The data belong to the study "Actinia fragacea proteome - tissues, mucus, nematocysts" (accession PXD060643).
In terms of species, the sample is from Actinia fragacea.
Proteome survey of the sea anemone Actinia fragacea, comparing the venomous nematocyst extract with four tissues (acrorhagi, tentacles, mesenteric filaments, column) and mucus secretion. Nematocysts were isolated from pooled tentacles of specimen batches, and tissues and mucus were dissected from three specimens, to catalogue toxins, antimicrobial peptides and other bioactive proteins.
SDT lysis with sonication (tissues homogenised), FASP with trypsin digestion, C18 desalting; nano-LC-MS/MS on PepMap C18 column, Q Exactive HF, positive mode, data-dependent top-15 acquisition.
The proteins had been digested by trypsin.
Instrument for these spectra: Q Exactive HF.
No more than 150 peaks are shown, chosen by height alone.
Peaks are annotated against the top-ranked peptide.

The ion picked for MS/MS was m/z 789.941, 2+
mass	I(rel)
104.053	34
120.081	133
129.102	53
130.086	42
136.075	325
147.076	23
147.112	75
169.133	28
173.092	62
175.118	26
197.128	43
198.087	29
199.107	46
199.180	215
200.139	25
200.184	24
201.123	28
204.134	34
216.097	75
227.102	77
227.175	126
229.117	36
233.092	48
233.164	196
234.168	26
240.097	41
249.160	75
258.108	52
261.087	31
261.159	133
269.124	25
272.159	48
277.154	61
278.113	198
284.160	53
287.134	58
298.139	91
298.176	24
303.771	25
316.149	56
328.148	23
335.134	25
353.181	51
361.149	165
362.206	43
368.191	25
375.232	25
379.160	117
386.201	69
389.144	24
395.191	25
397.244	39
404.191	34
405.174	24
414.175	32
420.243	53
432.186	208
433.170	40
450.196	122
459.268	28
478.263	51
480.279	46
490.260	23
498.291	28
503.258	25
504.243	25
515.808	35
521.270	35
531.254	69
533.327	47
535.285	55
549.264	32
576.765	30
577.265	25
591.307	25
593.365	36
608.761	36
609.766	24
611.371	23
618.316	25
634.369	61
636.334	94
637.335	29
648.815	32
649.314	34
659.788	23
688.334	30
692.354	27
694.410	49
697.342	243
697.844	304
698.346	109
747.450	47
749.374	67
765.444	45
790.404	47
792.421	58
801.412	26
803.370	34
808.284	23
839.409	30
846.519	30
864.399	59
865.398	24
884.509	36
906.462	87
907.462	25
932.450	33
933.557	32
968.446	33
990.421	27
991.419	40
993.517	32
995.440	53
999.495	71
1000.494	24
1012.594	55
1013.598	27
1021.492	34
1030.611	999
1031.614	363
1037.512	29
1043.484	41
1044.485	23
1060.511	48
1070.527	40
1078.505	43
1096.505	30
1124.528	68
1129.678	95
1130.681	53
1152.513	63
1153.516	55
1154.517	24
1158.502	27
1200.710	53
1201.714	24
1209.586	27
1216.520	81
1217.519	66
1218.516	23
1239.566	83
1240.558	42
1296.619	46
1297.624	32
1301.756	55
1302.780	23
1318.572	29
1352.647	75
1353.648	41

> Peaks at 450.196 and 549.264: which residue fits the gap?
The residue matching the gap of 99.068 is valine (V), residue mass 99.068.

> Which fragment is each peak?
147.11 y1, 420.24 y4, 533.33 y5, 634.37 y6, 846.52 y8, 933.56 y9, 1030.61 y10, 515.81 y10 2+, 1129.68 y11, 1200.71 y12, 1301.76 y13, 278.11 b2, 379.16 b3, 450.20 b4, 549.26 b5, 129.10 y1-H2O, 130.09 y1-NH3, 1012.59 y10-H2O, 261.09 b2-NH3, 361.15 b3-H2O, 432.19 b4-H2O, 433.17 b4-NH3, 531.25 b5-H2O, 521.27 a5, 269.12 internal NTA-H2O, 272.16 internal TAV, 284.16 internal VPS, 287.13 internal NTA, 386.20 internal NTAV, 397.24 internal PSVL, 498.29 internal PSVLT, 611.37 internal PSVLTL, 136.08 imm. Y, 1013.60 y10-H2O isotope, 1031.61 y10 isotope, 1130.68 y11 isotope, 1201.71 y12 isotope

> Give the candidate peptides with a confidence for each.
YNTAVPSVLTLTATK (near certain, 99%)
Probably mixed in: LLLDSMNGVTGPYAK (2+, m/z 789.91): 227.18 b2, 478.26 y4, 535.29 y5, 636.33 y6, 792.42 y8, 906.46 y9, 1124.53 y11, 1239.57 y12, 1352.65 y13